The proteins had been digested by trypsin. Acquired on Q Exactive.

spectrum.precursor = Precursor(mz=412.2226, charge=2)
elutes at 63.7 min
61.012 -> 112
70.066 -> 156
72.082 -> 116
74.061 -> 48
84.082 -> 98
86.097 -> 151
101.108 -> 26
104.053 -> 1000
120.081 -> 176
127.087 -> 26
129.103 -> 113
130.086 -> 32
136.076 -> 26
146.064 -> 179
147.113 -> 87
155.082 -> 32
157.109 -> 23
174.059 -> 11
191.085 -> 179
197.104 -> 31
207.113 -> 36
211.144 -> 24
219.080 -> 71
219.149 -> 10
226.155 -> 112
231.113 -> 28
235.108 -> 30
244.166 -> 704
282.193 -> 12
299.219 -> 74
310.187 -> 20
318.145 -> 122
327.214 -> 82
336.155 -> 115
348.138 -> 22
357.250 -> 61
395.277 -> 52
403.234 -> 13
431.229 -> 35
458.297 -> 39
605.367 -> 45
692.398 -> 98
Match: MSFTLPK
P(correct): 0.99
Elemental formula: C38H62N8O10S | Monoisotopic mass: 822.4310 Da | Precursor error: -0.4 ppm | Order taken from the database: none
Fragment annotation:
  70.066 P immonium
  74.061 T immonium
  84.082 K-NH3 immonium
  86.097 L/I immonium
  101.108 K immonium
  104.053 M immonium
  120.081 F immonium
  129.103 y1-H2O
  130.086 y1-NH3
  147.113 y1
  191.085 a2
  207.113 internal SF-CO
  211.144 internal LP
  219.080 b2
  226.155 y2-H2O
  235.108 internal SF
  244.166 y2
  318.145 internal SFT-H2O
  336.155 internal SFT
  348.138 b3-H2O
  357.250 y3
  458.297 y4
  605.367 y5
  692.398 y6